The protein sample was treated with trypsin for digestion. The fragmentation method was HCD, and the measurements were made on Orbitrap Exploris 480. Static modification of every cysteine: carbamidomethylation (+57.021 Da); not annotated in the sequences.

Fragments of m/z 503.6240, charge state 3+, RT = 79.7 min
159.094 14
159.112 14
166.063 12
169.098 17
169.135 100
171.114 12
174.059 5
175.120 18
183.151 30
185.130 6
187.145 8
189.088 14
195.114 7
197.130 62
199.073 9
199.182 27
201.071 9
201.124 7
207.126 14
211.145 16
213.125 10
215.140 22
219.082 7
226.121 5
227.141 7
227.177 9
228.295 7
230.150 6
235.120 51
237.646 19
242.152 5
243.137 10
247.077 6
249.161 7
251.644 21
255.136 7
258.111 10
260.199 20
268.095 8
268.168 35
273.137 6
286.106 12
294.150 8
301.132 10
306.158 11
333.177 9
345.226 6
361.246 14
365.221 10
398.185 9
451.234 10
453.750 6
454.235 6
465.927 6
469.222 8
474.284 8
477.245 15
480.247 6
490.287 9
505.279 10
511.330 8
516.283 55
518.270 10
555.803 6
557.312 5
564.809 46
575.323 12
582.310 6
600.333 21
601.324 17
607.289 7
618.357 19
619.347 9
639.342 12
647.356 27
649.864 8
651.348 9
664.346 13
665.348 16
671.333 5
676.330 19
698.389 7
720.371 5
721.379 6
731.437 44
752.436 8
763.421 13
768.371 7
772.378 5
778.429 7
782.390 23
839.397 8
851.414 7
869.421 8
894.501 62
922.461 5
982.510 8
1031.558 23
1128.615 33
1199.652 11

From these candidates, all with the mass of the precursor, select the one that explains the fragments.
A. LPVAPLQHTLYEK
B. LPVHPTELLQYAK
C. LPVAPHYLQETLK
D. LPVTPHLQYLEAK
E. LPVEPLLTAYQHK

Answer C: LPVAPHYLQETLK. Matched b and y ions by option: 9 for A, 6 for B, 16 for C, 5 for D and 5 for E.

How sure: almost certain, 99%
Fragment ions: a2 183.15; b2 211.15; y2 260.20; internal PVA 268.17; internal APH 306.16; y3 361.25; internal PVAP 365.22; internal PHY 398.19; y12+++ 465.93; internal APHY 469.22; y4 490.29; y8++ 516.28; y9-H2O++ 555.80; y9++ 564.81; y10++ 600.33; y5-NH3 601.32; y5 618.36; y11++ 649.86; internal PVAPHY 665.35; y12++ 698.39; y6 731.44; internal PHYLQE 768.37; b7 778.43; y7 894.50; y8 1031.56; y9 1128.62; y10 1199.65